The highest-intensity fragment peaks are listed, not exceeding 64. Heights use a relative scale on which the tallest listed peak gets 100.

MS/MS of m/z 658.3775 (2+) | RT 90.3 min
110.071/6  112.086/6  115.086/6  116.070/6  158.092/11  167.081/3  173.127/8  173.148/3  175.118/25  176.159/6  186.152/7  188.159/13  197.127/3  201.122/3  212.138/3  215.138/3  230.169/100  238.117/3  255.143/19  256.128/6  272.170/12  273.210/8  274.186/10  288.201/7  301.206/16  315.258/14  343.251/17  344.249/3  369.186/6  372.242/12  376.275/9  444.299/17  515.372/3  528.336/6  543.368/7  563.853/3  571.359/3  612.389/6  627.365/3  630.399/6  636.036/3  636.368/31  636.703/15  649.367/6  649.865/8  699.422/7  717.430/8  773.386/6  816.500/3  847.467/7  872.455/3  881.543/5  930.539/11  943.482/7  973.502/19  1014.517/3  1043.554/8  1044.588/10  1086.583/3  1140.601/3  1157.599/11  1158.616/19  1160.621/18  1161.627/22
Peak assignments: y1 +R at 175.118, y2 +P at 272.170, y7 at 773.386, y8 +V at 872.455, y9 +T at 973.502, b1 +[TMT6plex]-L at 343.251, b2 +T at 444.299, b3 +V at 543.368, b4 +S at 630.399, b5 +S at 717.430, b6 +V at 816.500, b7 +N at 930.539, b8 +N at 1044.588, y1-NH3 at 158.092, y2-NH3 at 255.143, y3-NH3 at 369.186, b4-H2O at 612.389, b5-H2O at 699.422, a1 at 315.258, a3 at 515.372, p-H2O^2 at 649.367, p-NH3^2 at 649.865, imm. R-NH3 at 112.086, cleaved tag at 230.169
Best hit: [TMT6plex]-LTVSSVNNPR (very high)
Calculated mass: 1314.7459 Da
Precursor error: -4.1 ppm
Explained intensity: 51%
Bond coverage: 9 of 9
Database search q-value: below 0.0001
Stretches of unproven order: none

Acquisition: Organisms in this study: Mus musculus and Rattus norvegicus. Enzyme used for proteolysis: trypsin. The instrument used was Q Exactive HF.